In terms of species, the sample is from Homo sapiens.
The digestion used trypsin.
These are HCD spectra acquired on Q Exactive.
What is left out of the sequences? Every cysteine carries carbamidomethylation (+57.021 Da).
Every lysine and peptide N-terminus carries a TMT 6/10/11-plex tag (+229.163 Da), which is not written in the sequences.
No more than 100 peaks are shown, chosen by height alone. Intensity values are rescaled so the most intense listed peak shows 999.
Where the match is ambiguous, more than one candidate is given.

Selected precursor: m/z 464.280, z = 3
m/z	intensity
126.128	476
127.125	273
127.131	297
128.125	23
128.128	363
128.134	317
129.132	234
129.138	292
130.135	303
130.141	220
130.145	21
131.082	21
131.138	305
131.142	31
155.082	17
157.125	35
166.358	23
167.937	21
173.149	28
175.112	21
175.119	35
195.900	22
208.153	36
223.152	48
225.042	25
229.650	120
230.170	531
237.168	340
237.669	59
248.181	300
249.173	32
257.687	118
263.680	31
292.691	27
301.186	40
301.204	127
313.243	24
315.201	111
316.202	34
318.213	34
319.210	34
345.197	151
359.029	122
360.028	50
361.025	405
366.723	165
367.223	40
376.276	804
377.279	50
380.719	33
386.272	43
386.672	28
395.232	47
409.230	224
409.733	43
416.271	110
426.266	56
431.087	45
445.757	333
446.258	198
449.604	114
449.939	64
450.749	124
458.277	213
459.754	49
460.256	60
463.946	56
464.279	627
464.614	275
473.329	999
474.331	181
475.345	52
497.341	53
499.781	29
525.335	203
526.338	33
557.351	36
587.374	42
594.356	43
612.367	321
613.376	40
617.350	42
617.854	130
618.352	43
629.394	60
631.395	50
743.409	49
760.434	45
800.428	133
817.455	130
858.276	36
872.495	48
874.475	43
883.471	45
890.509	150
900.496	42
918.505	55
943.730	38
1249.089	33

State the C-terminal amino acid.
Lysine, written K.

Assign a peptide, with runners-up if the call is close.
RGVSMGTPK
Estimated confidence: secure
Close rivals: none close

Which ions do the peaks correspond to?
| m/z | ion |
|---|---|
| 126.128 | reporter ion |
| 127.125 | reporter ion |
| 127.131 | reporter ion |
| 128.125 | reporter ion |
| 128.128 | reporter ion |
| 128.134 | reporter ion |
| 129.132 | reporter ion |
| 129.138 | reporter ion |
| 130.135 | reporter ion |
| 130.141 | reporter ion |
| 130.145 | reporter ion |
| 131.138 | reporter ion |
| 131.142 | reporter ion |
| 230.170 | cleaved tag |
| 237.168 | y2(2+) |
| 237.669 | y2(2+) 13C |
| 315.201 | b4(2+) |
| 376.276 | y1 |
| 377.279 | y1 13C |
| 380.719 | b5(2+) |
| 386.272 | b1 |
| 409.230 | b6(2+) |
| 409.733 | b6(2+) 13C |
| 426.266 | b2-NH3 |
| 450.749 | b7-H2O(2+) |
| 458.277 | precursor-H2O(3+) |
| 459.754 | b7(2+) |
| 464.279 | precursor(3+) |
| 464.614 | precursor(3+) 13C |
| 473.329 | y2 |
| 474.331 | y2 13C |
| 525.335 | b3-NH3 |
| 526.338 | b3-NH3 13C |
| 557.351 | y3-NH3 |
| 612.367 | b4-NH3 |
| 613.376 | b4-NH3 13C |
| 629.394 | b4 |
| 631.395 | y4 |
| 743.409 | b5-NH3 |
| 760.434 | b5 |
| 800.428 | b6-NH3 |
| 817.455 | b6 |
| 890.509 | a7 |
| 900.496 | b7-H2O |
| 918.505 | b7 |

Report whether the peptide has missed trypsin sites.
missed=1; after R1.